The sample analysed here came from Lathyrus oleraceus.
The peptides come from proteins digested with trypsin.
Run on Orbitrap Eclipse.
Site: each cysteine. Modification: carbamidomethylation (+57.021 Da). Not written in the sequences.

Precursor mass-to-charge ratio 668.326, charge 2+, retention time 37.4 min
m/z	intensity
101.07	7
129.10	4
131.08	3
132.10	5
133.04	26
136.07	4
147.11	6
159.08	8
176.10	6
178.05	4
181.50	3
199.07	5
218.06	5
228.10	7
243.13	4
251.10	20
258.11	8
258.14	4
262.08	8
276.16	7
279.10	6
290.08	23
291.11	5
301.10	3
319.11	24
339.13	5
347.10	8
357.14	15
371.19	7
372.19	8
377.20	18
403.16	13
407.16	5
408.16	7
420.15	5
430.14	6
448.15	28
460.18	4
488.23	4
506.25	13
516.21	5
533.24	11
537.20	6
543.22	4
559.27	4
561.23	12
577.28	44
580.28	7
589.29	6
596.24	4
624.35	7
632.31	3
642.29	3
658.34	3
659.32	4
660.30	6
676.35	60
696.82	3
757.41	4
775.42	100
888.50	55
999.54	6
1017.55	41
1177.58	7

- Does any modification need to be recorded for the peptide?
  No, none.

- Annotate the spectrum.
  147.11 is y1, 276.16 is y2, 377.20 is y3, 506.25 is y4, 577.28 is y5, 676.35 is y6, 775.42 is y7, 888.50 is y8, 1017.55 is y9, 1177.58 is y10, 589.29 is y10 2+, 159.08 is b2, 319.11 is b3, 448.15 is b4, 561.23 is b5, 660.30 is b6, 129.10 is y1-H2O, 258.14 is y2-H2O, 488.23 is y4-H2O, 559.27 is y5-H2O, 658.34 is y6-H2O, 757.41 is y7-H2O, 999.54 is y9-H2O, 580.28 is y10-H2O 2+, 301.10 is b3-H2O, 430.14 is b4-H2O, 543.22 is b5-H2O, 642.29 is b6-H2O, 131.08 is a2, 291.11 is a3, 420.15 is a4, 533.24 is a5, 632.31 is a6, 659.32 is parent-H2O 2+, 218.06 is int GC, 243.13 is int EI, 262.08 is int CE-CO, 290.08 is int CE, 347.10 is int GCE, 403.16 is int CEI, 460.18 is int GCEI, 133.04 is imm C(cam)

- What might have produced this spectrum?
  TGCEIVVAETEK (prob. 99%)

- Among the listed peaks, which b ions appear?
  b2, b3, b4, b5 and b6.